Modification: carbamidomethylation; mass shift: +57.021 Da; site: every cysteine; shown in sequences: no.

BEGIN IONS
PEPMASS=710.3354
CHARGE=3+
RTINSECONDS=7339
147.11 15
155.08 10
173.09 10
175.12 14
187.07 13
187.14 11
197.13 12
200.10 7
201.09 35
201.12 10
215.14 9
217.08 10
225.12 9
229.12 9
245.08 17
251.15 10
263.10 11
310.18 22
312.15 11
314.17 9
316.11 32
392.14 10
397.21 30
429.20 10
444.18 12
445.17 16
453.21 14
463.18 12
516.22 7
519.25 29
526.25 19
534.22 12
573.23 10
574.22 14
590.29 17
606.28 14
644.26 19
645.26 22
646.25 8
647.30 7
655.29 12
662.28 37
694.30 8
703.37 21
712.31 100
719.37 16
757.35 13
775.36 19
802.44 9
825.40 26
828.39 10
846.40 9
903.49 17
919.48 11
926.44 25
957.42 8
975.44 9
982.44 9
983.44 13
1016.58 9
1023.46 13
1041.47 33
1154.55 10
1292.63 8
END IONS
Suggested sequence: QAFDEAIAELDTLGEESYK 99%
PTMs: none; Molecular formula: C93H141N21O36; Precursor mass error: -0.2 ppm; Intensity explained: 73%; Cleavages seen: 14 of 18; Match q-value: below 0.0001; Precursor neutral mass: 2127.984 Da
Peak labels:
* 712.31 = y6
* 662.28 = b6
* 201.09 = int(EA)
* 1041.47 = y9
* 316.11 = int(DEA)
* 397.21 = y3
* 825.40 = y7
* 926.44 = y8
* 310.18 = y2
* 645.26 = b6-NH3
* 775.36 = b7
* 526.25 = y4
* 644.26 = b6-H2O
* 245.08 = int(DE)
* 445.17 = b4-NH3
* 147.11 = y1
* 574.22 = b5-NH3
* 757.35 = b7-H2O
* 187.07 = int(GE)
* 1023.46 = y9-H2O
* 444.18 = b4-H2O
* 655.29 = y5
* 197.13 = int(TL-H2O)
* 463.18 = int(AFDE)
* 263.10 = int(FD)
* 187.14 = int(TL-CO)
* 217.08 = int(DT)
* 173.09 = int(EA-CO)
* 828.39 = b8-H2O
* 1154.55 = y10
* 573.23 = b5-H2O
* 392.14 = int(FDE)
* 201.12 = int(LD-CO)
* 429.20 = int(DEAI)
* 846.40 = b8
* 215.14 = int(TL)
* 314.17 = int(EAI)
* 229.12 = int(LD)
* 975.44 = b9
* 957.42 = b9-H2O
* 694.30 = y6-H2O
* 200.10 = b2

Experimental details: Species of origin: Glycine max. The sample: material: leaf; setting: growth chamber, vermiculite; time: 28 days after planting. Cleavage enzyme: trypsin. Which instrument? Q Exactive HF.